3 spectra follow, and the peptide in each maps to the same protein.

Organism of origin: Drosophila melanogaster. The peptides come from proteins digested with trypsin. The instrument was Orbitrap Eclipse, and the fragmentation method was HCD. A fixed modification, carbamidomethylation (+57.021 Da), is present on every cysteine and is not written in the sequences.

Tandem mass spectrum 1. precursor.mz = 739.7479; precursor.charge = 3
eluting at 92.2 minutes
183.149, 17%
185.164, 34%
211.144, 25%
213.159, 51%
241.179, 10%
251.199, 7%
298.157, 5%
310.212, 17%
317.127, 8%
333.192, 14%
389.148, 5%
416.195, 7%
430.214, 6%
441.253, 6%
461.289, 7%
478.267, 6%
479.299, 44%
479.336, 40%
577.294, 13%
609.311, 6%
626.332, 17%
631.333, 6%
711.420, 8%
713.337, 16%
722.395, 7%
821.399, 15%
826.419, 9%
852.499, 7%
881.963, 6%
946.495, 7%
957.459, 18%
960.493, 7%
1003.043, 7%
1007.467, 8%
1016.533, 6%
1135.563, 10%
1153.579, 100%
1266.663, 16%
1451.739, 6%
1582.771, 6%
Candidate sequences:
* IVLPLVMNALPVMLGHADWK	secure, 99%
Peak annotations: internal LP-CO (183.15), a2 (185.16), internal LP (211.14), b2 (213.16), internal VLP (310.21), internal MNA (317.13), y2 (333.19), internal VMNA (416.20), internal MNAL (430.21), internal PLVM (441.25), y10 2+ (577.29), internal PLVMNA (626.33), y17 3+ (631.33), y6 (713.34), y7 (826.42), y17 2+ (946.50), y8 (957.46), y18 2+ (1003.04), y10-H2O (1135.56), y10 (1153.58), y11 (1266.66), y13 (1451.74), y14 (1582.77)

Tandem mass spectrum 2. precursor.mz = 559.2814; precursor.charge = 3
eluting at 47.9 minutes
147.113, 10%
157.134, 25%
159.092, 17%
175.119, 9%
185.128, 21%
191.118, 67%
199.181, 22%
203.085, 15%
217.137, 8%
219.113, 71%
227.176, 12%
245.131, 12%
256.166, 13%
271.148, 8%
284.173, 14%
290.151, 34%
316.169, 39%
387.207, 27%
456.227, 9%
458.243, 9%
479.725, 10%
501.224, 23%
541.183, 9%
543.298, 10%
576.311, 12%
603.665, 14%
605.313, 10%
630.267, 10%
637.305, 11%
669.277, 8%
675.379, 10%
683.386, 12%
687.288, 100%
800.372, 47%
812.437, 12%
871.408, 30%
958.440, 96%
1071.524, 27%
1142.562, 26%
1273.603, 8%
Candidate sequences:
* FAALMAISAIGEGCHK	secure, 99%
Peak annotations: y1 (147.11), internal AL-CO (157.13), internal AL (185.13), a2 (191.12), internal MA (203.09), internal LM-CO (217.14), b2 (219.11), internal LM (245.13), internal AAL (256.17), y2 (284.17), b3 (290.15), internal ALM (316.17), internal AALM (387.21), y9 2+ (479.73), y4 (501.22), b6 (605.31), y5 (630.27), y12 2+ (637.31), y6-H2O (669.28), y6 (687.29), y7 (800.37), y8 (871.41), y9 (958.44), y10 (1071.52), y11 (1142.56), y12 (1273.60)

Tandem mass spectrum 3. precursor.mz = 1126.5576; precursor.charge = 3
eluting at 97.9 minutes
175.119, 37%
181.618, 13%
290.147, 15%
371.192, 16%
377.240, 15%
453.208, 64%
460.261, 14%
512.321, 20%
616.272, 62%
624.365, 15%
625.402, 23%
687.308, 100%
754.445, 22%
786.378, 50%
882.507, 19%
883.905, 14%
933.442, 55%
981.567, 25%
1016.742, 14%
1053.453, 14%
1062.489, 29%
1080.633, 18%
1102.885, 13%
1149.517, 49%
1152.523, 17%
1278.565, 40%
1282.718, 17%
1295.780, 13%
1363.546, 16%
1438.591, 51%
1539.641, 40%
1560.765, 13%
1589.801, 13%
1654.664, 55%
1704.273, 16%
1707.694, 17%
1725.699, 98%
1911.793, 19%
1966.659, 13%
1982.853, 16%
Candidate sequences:
* GNKLVLEQVVTTIASVADTCESEFVAYYDR	secure, 99%
Peak annotations: y1 (175.12), y2 (290.15), internal LEQ (371.19), y3 (453.21), b5 (512.32), y4 (616.27), b6 (625.40), y5 (687.31), b7 (754.45), y6 (786.38), b8 (882.51), y7 (933.44), b9 (981.57), y8 (1062.49), b10 (1080.63), y9 (1149.52), y10 (1278.57), b12 (1282.72), y11 (1438.59), y12 (1539.64), y13 (1654.66), y14-H2O (1707.69), y14 (1725.70), y16 (1911.79), y17 (1982.85)

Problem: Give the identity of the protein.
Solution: FI07923p (Karybeta3, Q9VN44).

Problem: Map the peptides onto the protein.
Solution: IVLPLVMNALPVMLGHADWK (355-374), FAALMAISAIGEGCHK (377-392), GNKLVLEQVVTTIASVADTCESEFVAYYDR (505-534).

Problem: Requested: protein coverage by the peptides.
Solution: They cover 6% of the protein, 66 of its 1105 residues.